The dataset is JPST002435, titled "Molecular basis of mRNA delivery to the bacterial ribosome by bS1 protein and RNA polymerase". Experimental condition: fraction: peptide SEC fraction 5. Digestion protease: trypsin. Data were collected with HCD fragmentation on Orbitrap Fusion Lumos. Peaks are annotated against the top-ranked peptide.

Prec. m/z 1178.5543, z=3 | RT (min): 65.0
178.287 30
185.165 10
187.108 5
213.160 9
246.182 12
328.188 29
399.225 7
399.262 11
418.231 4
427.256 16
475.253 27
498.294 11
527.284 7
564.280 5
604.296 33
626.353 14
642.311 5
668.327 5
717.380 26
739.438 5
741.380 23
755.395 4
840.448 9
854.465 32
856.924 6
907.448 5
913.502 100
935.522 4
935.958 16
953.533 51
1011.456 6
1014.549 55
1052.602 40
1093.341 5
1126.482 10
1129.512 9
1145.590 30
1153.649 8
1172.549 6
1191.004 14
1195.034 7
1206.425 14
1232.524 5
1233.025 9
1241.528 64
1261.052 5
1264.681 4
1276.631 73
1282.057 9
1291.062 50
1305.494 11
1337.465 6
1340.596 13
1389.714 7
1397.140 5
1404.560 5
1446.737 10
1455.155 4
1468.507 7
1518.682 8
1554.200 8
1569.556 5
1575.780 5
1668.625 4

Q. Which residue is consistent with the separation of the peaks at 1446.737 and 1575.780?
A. Gap: 129.043 | Match: glutamate (E) | Residue mass: 129.043

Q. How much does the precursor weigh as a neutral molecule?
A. 3532.641 Da = 3 × (m/z − 1.00728).

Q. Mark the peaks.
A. 246.18 y2, 418.23 y4, 475.25 y5, 604.30 y6, 717.38 y7, 913.50 y9, 1014.55 y10, 1145.59 y11, 1276.63 y12, 1389.71 y13, 1446.74 y14, 1575.78 y15, 856.92 y16 2+, 907.45 y17 2+, 935.96 y18 2+, 1011.46 y19 2+, 1126.48 y21 2+, 1191.00 y22 2+, 1241.53 y23 2+, 1291.06 y24 2+, 1340.60 y25 2+, 1397.14 y26 2+, 1518.68 y28 2+, 1554.20 y29 2+, 213.16 b2, 328.19 b3, 427.26 b4, 498.29 b5, 626.35 b6, 741.38 b7, 854.47 b8, 953.53 b9, 1052.60 b10, 1153.65 b11, 1129.51 b21 2+, 1195.03 b22 2+, 1232.52 y23-H2O 2+, 1233.03 y23-NH3 2+, 1282.06 y24-H2O 2+, 935.52 b9-H2O, 1264.68 b12-H2O, 185.17 a2, 399.26 a4, 1172.55 parent-H2O 3+, 399.23 internal VIEG

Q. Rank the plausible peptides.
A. LVDVAQDLVVTEDDC(+47.98)GTHEGIMMTPVIEGGDVK, highly likely

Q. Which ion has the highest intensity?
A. You are looking at y9 at m/z 913.502, which corresponds to the last 9 residues (PVIEGGDVK), charge 1+.

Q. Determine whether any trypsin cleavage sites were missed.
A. There are none.